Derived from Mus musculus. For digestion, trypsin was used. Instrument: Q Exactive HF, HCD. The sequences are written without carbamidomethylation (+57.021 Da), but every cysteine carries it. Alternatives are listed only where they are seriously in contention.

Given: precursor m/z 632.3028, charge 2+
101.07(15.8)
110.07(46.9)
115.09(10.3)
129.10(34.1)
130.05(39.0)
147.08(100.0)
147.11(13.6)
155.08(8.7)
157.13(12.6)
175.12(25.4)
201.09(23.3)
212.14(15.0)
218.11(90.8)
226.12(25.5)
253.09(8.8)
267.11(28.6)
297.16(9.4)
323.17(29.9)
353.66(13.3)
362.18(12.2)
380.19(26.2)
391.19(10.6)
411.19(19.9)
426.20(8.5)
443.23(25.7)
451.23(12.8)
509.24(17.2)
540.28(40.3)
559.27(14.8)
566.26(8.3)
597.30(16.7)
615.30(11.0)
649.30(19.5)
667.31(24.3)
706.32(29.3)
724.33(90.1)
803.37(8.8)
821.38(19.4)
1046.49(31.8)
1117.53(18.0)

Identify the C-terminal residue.
Glutamine, symbol Q.

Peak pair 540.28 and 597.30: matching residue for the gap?
Here the gap is 57.02, a match for glycine (G) with its residue mass of 57.02.

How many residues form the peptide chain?
Length: 12 residues.

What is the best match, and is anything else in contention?
1. HEIEGTGPPQAQ: 99%

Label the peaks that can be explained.
147.08  y1
218.11  y2
724.33  b7
110.07  Imm-H
540.28  y5
130.05  y1-NH3
1046.49  b10
323.17  int. PPQ
706.32  b7-H2O
267.11  b2
380.19  b3
443.23  y4
226.12  int. PQ
667.31  b6
201.09  y2-NH3
411.19  b8²⁺
649.30  b6-H2O
821.38  b8
1117.53  b11
509.24  b4
597.30  y6
101.07  Imm-Q
559.27  b11²⁺
353.66  b7-H2O²⁺
362.18  b3-H2O
297.16  int. PQA
803.37  b8-H2O
155.08  int. GP
426.20  y4-NH3
566.26  b5

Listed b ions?
b2, b3, b4, b5, b6, b7, b8, b10 and b11.

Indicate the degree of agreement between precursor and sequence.
Error +1.5 ppm vs. calculated m/z 632.3018.